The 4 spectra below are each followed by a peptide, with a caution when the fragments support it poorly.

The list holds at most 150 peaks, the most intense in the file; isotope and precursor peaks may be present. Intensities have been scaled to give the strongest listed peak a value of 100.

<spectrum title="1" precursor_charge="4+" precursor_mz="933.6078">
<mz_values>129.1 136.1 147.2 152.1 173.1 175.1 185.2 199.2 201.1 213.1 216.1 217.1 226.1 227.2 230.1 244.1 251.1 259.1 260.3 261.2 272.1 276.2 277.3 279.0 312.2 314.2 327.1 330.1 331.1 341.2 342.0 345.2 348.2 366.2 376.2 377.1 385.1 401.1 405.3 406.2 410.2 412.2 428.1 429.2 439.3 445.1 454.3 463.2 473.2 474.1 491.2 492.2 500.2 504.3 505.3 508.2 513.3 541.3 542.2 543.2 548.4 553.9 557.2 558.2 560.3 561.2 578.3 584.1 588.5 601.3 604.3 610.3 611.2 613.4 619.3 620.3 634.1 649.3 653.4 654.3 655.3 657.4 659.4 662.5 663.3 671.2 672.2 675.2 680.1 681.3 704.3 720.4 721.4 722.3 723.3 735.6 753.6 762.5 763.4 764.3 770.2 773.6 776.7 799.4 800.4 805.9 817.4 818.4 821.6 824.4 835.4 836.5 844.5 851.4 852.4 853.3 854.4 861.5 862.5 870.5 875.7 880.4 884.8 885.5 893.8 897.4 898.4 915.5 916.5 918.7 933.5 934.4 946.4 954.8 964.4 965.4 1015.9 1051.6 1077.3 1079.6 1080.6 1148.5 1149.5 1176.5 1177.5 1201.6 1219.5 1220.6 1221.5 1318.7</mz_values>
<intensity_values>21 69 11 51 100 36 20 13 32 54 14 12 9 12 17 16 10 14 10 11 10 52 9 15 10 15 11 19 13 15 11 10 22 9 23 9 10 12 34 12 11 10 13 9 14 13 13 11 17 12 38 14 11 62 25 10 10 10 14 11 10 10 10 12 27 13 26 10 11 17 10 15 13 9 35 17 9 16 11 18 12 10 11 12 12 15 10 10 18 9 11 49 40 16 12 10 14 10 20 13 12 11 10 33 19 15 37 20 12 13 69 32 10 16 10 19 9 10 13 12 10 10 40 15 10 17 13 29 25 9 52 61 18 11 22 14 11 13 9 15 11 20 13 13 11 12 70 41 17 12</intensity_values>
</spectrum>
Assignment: TVSTQHS(+79.97)TESQDNDQPDYDSVAS(+79.97)DEDTDVETR (unlikely); or TVS(+79.97)TQHSTESQDNDQPDYDSVAS(+79.97)DEDTDVETR (unlikely); or TVST(+79.97)QHSTESQDNDQPDYDSVAS(+79.97)DEDTDVETR (unlikely); or TVSTQHSTES(+79.97)QDNDQPDYDSVAS(+79.97)DEDTDVETR (unlikely)
Fragment assignments (top candidate):
a2+ 173.1
y11-H3PO4+ 1219.5
imm Y 136.1
y7+ 835.4
y4+ 504.3
y2+ 276.2
y6+ 720.4
y11-H3PO4+ 13C 1220.6
y7-H2O+ 817.4
y1+ 175.1
y5+ 619.3
y3+ 405.3
y7+ 13C 836.5
b2+ 201.1
y4+ 13C 505.3
y8+ 964.4
y10-H3PO4+ 1148.5
b6+ 654.3
y8-H2O+ 946.4
y5+ 13C 620.3
y5-H2O+ 601.3
y9+ 1079.6
y8+ 13C 965.4
b8-H3PO4+ 824.4
y10-H3PO4+ 13C 1149.5
y3+ 13C 406.2
y9+ 13C 1080.6

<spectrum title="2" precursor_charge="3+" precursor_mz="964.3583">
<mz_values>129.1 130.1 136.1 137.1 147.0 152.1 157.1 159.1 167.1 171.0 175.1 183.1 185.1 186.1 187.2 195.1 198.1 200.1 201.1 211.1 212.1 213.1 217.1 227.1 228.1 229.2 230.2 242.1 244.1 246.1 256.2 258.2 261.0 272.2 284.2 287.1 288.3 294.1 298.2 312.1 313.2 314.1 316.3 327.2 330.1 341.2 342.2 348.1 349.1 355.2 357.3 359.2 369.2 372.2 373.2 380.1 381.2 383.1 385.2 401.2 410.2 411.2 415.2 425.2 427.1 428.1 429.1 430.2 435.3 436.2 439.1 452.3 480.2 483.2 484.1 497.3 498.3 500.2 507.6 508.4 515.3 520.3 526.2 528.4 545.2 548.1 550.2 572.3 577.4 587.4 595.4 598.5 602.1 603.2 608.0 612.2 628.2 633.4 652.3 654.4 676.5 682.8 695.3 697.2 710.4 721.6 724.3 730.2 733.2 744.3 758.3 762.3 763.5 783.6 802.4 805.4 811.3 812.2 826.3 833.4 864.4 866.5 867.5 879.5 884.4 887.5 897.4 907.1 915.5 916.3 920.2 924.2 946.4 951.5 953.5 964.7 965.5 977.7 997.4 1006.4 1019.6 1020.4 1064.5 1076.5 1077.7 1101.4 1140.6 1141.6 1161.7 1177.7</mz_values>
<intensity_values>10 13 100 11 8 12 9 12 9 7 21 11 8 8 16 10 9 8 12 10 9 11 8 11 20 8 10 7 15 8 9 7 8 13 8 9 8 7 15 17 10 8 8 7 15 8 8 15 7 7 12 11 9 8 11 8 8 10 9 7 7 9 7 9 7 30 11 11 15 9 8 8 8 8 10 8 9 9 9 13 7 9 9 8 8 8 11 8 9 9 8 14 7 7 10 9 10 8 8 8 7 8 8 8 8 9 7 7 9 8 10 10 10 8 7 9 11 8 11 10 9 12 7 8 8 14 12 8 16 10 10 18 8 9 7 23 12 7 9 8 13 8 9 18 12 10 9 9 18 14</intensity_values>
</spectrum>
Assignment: none found

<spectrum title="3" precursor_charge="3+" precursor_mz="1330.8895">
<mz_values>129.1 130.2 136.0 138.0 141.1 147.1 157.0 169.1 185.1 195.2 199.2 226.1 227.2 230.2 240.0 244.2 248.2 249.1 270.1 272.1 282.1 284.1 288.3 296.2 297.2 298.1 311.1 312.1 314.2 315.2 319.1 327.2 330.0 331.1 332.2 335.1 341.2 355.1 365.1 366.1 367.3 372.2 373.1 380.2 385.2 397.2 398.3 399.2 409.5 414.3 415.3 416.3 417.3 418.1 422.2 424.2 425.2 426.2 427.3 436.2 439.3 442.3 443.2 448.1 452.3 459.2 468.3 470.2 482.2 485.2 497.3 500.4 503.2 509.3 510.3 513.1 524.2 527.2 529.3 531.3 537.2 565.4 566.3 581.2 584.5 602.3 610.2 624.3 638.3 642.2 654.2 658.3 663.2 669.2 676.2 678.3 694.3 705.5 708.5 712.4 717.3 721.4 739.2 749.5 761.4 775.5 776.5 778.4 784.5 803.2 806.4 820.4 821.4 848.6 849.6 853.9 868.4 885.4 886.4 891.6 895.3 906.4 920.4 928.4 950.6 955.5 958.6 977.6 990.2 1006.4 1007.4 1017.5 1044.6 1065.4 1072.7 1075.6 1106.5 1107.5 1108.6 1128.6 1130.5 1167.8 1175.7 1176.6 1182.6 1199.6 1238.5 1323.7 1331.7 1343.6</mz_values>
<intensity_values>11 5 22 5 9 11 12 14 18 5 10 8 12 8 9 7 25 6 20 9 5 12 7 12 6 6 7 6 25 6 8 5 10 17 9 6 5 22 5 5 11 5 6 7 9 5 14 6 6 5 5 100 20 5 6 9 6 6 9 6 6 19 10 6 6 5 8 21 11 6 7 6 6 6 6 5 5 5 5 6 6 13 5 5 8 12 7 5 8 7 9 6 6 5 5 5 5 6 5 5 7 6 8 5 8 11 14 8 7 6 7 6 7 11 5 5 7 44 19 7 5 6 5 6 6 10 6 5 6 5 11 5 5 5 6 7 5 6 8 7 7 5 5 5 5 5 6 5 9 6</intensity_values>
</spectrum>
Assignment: unidentified

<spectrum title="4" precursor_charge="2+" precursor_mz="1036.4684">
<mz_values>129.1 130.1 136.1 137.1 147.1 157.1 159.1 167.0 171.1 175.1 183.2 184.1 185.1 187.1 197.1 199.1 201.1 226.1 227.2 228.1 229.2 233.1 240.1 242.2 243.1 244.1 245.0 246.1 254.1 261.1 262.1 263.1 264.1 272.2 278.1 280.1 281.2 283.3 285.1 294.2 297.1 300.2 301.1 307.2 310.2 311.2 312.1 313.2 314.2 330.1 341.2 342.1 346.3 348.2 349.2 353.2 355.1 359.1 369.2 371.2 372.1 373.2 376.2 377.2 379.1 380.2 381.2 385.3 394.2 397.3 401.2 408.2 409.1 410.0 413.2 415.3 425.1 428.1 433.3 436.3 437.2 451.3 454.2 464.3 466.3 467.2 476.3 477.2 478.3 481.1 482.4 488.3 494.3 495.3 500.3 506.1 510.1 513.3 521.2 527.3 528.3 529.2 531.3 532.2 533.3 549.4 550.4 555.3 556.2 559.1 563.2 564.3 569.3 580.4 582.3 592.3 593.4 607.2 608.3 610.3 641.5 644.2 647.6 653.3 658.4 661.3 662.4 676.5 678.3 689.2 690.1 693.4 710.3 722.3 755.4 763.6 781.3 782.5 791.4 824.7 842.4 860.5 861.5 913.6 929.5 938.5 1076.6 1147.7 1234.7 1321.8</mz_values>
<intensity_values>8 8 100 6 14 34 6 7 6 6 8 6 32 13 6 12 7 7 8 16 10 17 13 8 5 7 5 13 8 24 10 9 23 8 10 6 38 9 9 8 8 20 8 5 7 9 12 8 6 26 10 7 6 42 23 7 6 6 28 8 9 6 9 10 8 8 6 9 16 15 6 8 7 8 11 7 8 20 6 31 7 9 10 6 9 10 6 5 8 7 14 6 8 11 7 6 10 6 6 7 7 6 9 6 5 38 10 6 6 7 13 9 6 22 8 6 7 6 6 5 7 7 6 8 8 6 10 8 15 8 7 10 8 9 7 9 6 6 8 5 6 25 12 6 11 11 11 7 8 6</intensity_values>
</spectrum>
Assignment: SPYFSASSAFS(+79.97)PTILSSDK (likely); or SPYFSASS(+79.97)AFSPTILSSDK (unlikely); or SPYFSAS(+79.97)SAFSPTILSSDK (unlikely)
Protein match: Kinesin-like protein KIF21A (Kif21a, Q9QXL2)
Fragment assignments (top candidate):
imm Y 136.1
b3+ 348.2
y5+ 549.4
a2+ 157.1
b2+ 185.1
y4+ 436.3
b3-H2O+ 330.1
y8+ 860.5
y3+ 349.2
y1+ 147.1
y8+ 13C 861.5
b4+ 495.3
y10-H3PO4+ 1076.6
y9-H3PO4+ 929.5
a4+ 467.2
y6+ 662.4
y2+ 262.1
y5+ 13C 550.4
b7-H2O+ 722.3
y7+ 763.6
y5-H2O+ 531.3
y1-H2O+ 129.1
b5+ 582.3
b6+ 653.3
y12-H3PO4+ 1234.7
y2-H2O+ 244.1
b2-H2O+ 167.0
y11-H3PO4+ 1147.7
y4+ 13C 437.2
y13-H3PO4+ 1321.8

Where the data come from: Species of origin: Mus musculus. Note that the instrument was Orbitrap Fusion Lumos. Low-resolution MS/MS; allow 0.5 m/z on fragment masses.